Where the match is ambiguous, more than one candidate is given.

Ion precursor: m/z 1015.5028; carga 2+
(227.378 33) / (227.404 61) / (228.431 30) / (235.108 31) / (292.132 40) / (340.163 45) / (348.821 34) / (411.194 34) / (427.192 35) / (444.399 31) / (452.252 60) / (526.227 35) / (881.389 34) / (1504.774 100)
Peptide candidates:
1. SFGYAPQNAGGSGATIVTFKG (prob. 60%)
2. something else (prob. 40%)
Precursor neutral mass: 2028.991 Da
Fragment matches:
(227.378 33) ? / (227.404 61) ? / (228.431 30) ? / (235.108 31) b2 / (292.132 40) b3 / (340.163 45) internal-PQN / (348.821 34) ? / (411.194 34) ? / (427.192 35) ? / (444.399 31) ? / (452.252 60) y4 / (526.227 35) b5 / (881.389 34) ? / (1504.774 100) y16

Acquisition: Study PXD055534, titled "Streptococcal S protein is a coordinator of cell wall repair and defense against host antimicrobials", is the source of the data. The sample material stems from Streptococcus pneumoniae D39. Proteins were digested with trypsin. Instrument: Orbitrap Exploris 480.